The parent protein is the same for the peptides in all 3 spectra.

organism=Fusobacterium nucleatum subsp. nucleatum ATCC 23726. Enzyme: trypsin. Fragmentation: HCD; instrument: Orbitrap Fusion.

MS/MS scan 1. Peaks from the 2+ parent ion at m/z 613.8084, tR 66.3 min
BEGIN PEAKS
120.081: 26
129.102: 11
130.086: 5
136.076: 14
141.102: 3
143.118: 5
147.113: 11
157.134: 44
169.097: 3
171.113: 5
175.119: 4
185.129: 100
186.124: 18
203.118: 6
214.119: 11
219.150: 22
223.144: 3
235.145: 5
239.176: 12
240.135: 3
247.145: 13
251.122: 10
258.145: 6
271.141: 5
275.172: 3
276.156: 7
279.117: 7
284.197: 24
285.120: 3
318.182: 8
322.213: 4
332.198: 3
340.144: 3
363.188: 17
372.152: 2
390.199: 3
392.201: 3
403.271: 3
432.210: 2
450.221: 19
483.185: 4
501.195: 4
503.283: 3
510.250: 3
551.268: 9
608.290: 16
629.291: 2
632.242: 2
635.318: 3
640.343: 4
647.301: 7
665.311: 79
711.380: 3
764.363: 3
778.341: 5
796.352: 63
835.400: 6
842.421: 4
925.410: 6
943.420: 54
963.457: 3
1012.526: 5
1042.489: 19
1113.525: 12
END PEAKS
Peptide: IAVFMGGTSSEK
Est. probability: 99%
What each peak is: 120.081 immonium F | 129.102 y1-H2O | 130.086 y1-NH3 | 143.118 AV-CO internal | 147.113 y1 | 157.134 a2 | 171.113 AV internal | 185.129 b2 | 219.150 VF-CO internal | 247.145 VF internal | 251.122 FM-CO internal | 258.145 y2-H2O | 276.156 y2 | 279.117 FM internal | 284.197 b3 | 318.182 AVF internal | 363.188 y3 | 432.210 y4-H2O | 450.221 y4 | 551.268 y5 | 608.290 y6 | 647.301 y7-H2O | 665.311 y7 | 778.341 y8-H2O | 796.352 y8 | 925.410 y9-H2O | 943.420 y9 | 1042.489 y10 | 1113.525 y11

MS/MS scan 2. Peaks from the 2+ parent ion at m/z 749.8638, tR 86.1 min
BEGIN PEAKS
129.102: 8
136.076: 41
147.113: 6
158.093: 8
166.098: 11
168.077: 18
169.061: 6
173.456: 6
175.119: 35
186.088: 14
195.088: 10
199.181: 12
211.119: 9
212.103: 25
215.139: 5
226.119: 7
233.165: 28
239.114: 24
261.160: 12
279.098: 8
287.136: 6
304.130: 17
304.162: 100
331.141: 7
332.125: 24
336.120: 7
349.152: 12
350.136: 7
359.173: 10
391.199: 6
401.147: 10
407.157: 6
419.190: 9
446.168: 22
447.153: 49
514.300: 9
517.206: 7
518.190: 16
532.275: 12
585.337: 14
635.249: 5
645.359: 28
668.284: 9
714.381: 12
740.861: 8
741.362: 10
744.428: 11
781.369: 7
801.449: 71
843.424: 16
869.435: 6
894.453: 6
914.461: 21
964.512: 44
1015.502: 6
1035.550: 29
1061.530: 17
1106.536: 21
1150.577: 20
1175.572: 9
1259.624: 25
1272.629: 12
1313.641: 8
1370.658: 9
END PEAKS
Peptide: QGYDAYGVILDER
Est. probability: 99%
What each peak is: 136.076 immonium Y | 158.093 a2 | 168.077 b2-H2O | 169.061 b2-NH3 | 175.119 y1 | 186.088 b2 | 279.098 YD internal | 287.136 y2-NH3 | 304.162 y2 | 331.141 b3-H2O | 332.125 b3-NH3 | 336.120 GYD internal | 349.152 b3 | 350.136 YDA internal | 391.199 AYGV internal | 407.157 GYDA internal | 419.190 y3 | 446.168 b4-H2O | 447.153 b4-NH3 | 517.206 b5-H2O | 518.190 b5-NH3 | 532.275 y4 | 645.359 y5 | 740.861 prec-H2O^2 | 741.362 prec-H2O^2+i | 744.428 y6 | 801.449 y7 | 964.512 y8 | 1035.550 y9 | 1150.577 y10 | 1313.641 y11 | 1370.658 y12
Further peaks fit a co-eluting peptide: IIPNFAEEAPIER, 2+, precursor 749.90. Ions: 514.300 y4 | 585.337 b5 | 714.381 y6 | 843.424 y7 | 914.461 b8 | 1061.530 y9 | 1175.572 y10 | 1272.629 y11

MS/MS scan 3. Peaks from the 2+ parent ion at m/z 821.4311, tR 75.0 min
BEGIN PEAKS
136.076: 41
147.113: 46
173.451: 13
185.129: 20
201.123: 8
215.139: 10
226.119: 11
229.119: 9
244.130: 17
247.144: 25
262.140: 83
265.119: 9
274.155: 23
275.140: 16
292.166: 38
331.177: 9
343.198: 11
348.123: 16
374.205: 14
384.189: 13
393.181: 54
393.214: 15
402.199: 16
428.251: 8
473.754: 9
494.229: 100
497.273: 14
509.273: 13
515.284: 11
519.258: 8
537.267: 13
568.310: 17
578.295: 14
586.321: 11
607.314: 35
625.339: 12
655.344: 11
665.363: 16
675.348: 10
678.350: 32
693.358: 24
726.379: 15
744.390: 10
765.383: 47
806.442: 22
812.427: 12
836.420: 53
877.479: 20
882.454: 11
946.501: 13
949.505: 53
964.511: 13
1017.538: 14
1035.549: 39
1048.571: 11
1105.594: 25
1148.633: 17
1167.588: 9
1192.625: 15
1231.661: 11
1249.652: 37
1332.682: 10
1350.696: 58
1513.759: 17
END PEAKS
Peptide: KYTGSGVLASAITMDK
Est. probability: 99%
What each peak is: 136.076 immonium Y | 147.113 y1 | 185.129 LA internal | 215.139 IT internal | 244.130 y2-H2O | 262.140 y2 | 265.119 YT internal | 274.155 b2-H2O | 275.140 b2-NH3 | 292.166 b2 | 343.198 LASA internal | 348.123 TMD internal | 393.181 y3 | 393.214 b3 | 473.754 b10-H2O^2 | 494.229 y4 | 509.273 b11-H2O^2 | 519.258 b5-H2O | 537.267 b5 | 607.314 y5 | 625.339 b13^2 | 665.363 a7 | 675.348 b7-H2O | 678.350 y6 | 693.358 b7 | 765.383 y7 | 806.442 b8 | 812.427 prec-H2O^2 | 836.420 y8 | 877.479 b9 | 946.501 b10-H2O | 949.505 y9 | 964.511 b10 | 1017.538 b11-H2O | 1035.549 b11 | 1048.571 y10 | 1105.594 y11 | 1148.633 b12 | 1192.625 y12 | 1231.661 b13-H2O | 1249.652 y13 | 1332.682 y14-H2O | 1350.696 y14 | 1513.759 y15

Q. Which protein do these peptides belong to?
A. D-alanine--D-alanine ligase (ddl, Q8RDQ4).

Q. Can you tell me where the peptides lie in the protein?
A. IAVFMGGTSSEK (3-14), QGYDAYGVILDER (31-43), KYTGSGVLASAITMDK (81-96).

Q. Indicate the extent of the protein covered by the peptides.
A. 41 out of 287 residues (14%).